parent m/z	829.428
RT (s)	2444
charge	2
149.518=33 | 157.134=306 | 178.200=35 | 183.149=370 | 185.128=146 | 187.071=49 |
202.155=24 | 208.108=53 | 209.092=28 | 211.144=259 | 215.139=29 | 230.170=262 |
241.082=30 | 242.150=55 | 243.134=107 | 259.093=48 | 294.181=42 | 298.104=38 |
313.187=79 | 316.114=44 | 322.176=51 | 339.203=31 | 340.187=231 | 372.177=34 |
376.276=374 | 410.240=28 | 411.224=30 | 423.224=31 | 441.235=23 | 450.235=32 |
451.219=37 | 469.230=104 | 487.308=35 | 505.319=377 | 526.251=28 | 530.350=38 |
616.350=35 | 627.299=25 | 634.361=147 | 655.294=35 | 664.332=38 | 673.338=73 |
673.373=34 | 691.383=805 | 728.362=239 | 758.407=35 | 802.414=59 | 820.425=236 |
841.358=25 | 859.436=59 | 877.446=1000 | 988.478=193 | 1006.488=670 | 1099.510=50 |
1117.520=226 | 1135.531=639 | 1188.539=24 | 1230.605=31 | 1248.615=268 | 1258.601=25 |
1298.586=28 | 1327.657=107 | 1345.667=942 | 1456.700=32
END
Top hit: ALQPLEEGEGEEK[TMT6plex]
Confidence: firm, 99%
Other candidates: nothing close
Bonds covered: 11 of 12
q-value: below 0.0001
Taxon: Mus musculus
Observed mass: 1656.841 Da
Order not fixed by the main ion series: A1-L2
Assignments: 376.276: y1 | 505.319: y2 | 634.361: y3 | 691.383: y4 | 820.425: y5 | 877.446: y6 | 1006.488: y7 | 1135.531: y8 | 1248.615: y9 | 1345.667: y10 | 673.338: y10^2 | 185.128: b2 | 313.187: b3 | 410.240: b4 | 487.308: y2-H2O | 616.350: y3-H2O | 673.373: y4-H2O | 802.414: y5-H2O | 859.436: y6-H2O | 988.478: y7-H2O | 1117.520: y8-H2O | 1230.605: y9-H2O | 1327.657: y10-H2O | 664.332: y10-H2O^2 | 1456.700: y11-NH3 | 728.362: y11-H2O^2 | 157.134: a2 | 183.149: int(PL-CO) | 187.071: int(EG) | 211.144: int(PL) | 215.139: int(LE-CO) | 241.082: int(EE-H2O) | 242.150: int(LQ) | 243.134: int(LE) | 259.093: int(EE) | 298.104: int(EEG-H2O) | 316.114: int(EEG) | 322.176: int(PLE-H2O) | 339.203: int(LQP) | 340.187: int(PLE) | 372.177: int(LEE) | 469.230: int(PLEE) | 526.251: int(PLEEG) | 655.294: int(PLEEGE) | 230.170: cleaved tag

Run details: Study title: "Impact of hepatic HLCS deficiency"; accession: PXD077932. Taxonomy: Mus musculus. Conditions of this sample: run type: fraction series; material: liver; genotype: Hlcs floxed; time: 24 h fasted; tmt mix: eGFP-injected control and iCre-injected Hlcs liver knockout; fraction: 17. Digestion of the proteins employed trypsin. MS2 spectra: HCD, acquired on Orbitrap Fusion Lumos.